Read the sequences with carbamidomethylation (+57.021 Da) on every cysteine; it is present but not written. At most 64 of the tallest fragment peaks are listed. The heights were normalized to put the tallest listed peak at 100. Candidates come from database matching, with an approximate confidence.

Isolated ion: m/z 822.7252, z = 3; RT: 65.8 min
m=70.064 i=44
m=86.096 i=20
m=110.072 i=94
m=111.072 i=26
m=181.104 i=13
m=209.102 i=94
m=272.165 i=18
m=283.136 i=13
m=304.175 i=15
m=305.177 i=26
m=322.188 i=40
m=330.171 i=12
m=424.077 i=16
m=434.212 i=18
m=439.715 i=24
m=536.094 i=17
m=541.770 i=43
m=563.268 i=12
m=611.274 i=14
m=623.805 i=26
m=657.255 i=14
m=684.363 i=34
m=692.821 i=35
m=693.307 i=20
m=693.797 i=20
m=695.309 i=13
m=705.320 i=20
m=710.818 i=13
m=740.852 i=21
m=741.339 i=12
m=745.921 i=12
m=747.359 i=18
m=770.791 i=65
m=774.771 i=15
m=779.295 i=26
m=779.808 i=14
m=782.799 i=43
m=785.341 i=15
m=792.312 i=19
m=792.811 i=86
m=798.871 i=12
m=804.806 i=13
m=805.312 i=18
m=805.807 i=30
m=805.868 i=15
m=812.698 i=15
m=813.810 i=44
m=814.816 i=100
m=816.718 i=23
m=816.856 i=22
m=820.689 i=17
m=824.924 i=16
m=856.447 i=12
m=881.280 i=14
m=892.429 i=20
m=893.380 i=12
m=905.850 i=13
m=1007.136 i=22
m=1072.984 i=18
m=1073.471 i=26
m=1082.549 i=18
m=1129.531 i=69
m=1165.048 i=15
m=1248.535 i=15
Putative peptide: HALDGQTFTVEYPETAPEVSPR and a sodium ion in place of a proton (+21.982 Da), position not fixed by the fragments - 0.40 / anything else - 0.60
Ions assigned:
y6 684.363
y8 +TA 856.447
y10 +PE 1082.549
y10 2+ 541.770
y14 2+ 798.871
y19 2+ 1072.984
y20 2+ +L 1129.531
y21 2+ +A 1165.048
b2 +HA 209.102
b3 +L 322.188
b11 2+ 611.274
b12 2+ +Y 692.821
b13 2+ +P 741.339
b14 2+ +E 805.868
b3-H2O 304.175
b7-H2O 705.320
prec-H2O 3+ 816.718
immonium P 70.064
immonium L/I 86.096
immonium H 110.072

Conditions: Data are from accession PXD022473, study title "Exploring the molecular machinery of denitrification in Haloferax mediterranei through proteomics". The sample material stems from Haloferax mediterranei ATCC 33500. Digestion protease: trypsin. Fragment ions were generated by CID.